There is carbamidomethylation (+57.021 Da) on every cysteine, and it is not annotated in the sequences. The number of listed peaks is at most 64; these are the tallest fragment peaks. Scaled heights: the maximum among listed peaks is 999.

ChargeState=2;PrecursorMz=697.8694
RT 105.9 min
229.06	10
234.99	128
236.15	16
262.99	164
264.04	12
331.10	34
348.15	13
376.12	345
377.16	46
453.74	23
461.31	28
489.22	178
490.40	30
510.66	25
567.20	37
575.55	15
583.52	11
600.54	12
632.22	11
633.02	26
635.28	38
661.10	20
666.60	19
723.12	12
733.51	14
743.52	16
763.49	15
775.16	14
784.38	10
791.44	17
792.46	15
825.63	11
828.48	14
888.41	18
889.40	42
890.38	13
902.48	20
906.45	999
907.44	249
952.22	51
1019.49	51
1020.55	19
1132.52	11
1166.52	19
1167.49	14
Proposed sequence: DFLIPIESHNPI, 99%
Elemental formula: C65H99N15O19
Precursor error: +0.1 ppm
Matched intensity: 83%
Protein's organism: Schizosaccharomyces pombe
Observed mass: 1393.724 Da
Peaks accounted for: [(229.06, "y2"), (567.20, "y5"), (906.45, "y8"), (453.74, "y8++"), (1019.49, "y9"), (262.99, "b2"), (376.12, "b3"), (489.22, "b4"), (1166.52, "b10"), (889.40, "y8-NH3"), (234.99, "a2"), (461.31, "a4"), (377.16, "b3 isotope"), (490.40, "b4 isotope"), (890.38, "y8-NH3 isotope"), (907.44, "y8 isotope"), (1020.55, "y9 isotope"), (1167.49, "b10 isotope")]

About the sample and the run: Sample origin: Schizosaccharomyces pombe OY26. Sample conditions: strain: oy26; material: whole cell lysate; extract: in-gel digest with AspN. The protease here was Asp-N. Spectra were recorded on LTQ Orbitrap Elite using CID fragmentation. Fragment m/z values are accurate only to about 0.5.